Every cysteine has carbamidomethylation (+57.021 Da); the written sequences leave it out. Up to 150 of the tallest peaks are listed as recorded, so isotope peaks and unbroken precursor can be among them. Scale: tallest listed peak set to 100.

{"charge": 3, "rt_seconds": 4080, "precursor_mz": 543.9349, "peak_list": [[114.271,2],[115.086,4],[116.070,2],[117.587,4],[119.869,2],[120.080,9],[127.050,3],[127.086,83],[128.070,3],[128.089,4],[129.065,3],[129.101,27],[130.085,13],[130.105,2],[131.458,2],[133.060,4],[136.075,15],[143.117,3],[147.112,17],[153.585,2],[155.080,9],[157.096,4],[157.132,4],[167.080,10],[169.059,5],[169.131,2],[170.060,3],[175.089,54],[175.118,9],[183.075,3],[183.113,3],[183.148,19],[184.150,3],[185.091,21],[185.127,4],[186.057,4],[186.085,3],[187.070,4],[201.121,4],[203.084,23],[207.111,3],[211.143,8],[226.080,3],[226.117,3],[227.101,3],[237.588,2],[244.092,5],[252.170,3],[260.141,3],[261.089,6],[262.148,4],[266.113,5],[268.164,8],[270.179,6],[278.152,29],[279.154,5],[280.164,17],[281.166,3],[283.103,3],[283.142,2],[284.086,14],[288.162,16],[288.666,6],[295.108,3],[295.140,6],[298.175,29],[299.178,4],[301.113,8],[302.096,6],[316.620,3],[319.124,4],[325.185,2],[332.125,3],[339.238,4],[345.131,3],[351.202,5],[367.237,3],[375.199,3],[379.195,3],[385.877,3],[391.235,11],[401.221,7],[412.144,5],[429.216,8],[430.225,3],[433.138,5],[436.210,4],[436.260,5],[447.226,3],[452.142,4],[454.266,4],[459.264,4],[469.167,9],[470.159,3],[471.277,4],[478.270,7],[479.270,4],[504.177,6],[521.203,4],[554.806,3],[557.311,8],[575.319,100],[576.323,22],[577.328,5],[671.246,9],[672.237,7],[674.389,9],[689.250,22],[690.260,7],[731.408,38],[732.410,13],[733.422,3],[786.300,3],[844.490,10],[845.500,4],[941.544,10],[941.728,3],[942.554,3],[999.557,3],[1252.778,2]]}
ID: AMEGDQGPLGVPSIMK
Reliability: high, 99%
Runners-up: none
Monoisotopic mass: 1628.7902 Da
Share of listed intensity explained: 78%
Bond coverage: 12 of 15
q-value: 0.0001
Protein match: Elongation factor Tu (tufB, A0A0K2G9S8)
Position in protein: 183-198
Measured neutral mass: 1628.783 Da
Residues the ladder does not order: A1-M2, G4-D5, Q6-G7
Annotation: 147.112 [y(1)], 278.152 [y(2)], 391.235 [y(3)], 478.270 [y(4)], 575.319 [y(5)], 288.162 [y(5)++], 674.389 [y(6)], 731.408 [y(7)], 844.490 [y(8)], 941.544 [y(9)], 471.277 [y(9)++], 203.084 [b(2)], 332.125 [b(3)], 504.177 [b(5)], 689.250 [b(7)], 786.300 [b(8)], 129.101 [y(1)-H2O], 130.085 [y(1)-NH3], 260.141 [y(2)-H2O], 557.311 [y(5)-H2O], 554.806 [y(11)-H2O++], 671.246 [b(7)-H2O], 175.089 [a(2)], 127.086 [GP-CO internal], 155.080 [GP internal], 157.096 [GV internal], 167.080 [PS-H2O internal], 169.059 [EG-H2O internal], 183.113 [SI-H2O internal], 183.148 [PL-CO internal], 185.091 [PS internal], 186.085 [QG internal], 187.070 [EG internal], 201.121 [SI internal], 211.143 [PL internal], 244.092 [DQ internal], 261.089 [ME internal], 268.164 [GPL internal], 270.179 [LGV internal], 280.164 [PSI-H2O internal], 284.086 [EGD-H2O internal], 298.175 [PSI internal], 301.113 [GDQ internal], 302.096 [EGD internal], 325.185 [GPLG internal], 429.216 [PSIM internal], 433.138 [MEGD internal], 128.089 [GP-CO internal M+1], 130.105 [y(1)-H2O M+1], 184.150 [PL-CO internal M+1], 279.154 [y(2) M+1], 281.166 [PSI-H2O internal M+1], 288.666 [y(5)++ M+1], 299.178 [PSI internal M+1], 479.270 [y(4) M+1], 576.323 [y(5) M+1], 577.328 [y(5) M+2], 690.260 [b(7) M+1], 732.410 [y(7) M+1], 845.500 [y(8) M+1], 942.554 [y(9) M+1]

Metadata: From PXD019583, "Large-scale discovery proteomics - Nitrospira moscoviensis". The sample was obtained from Nitrospira moscoviensis. The protein sample was treated with trypsin for digestion. Measurements were performed with Q Exactive as the instrument.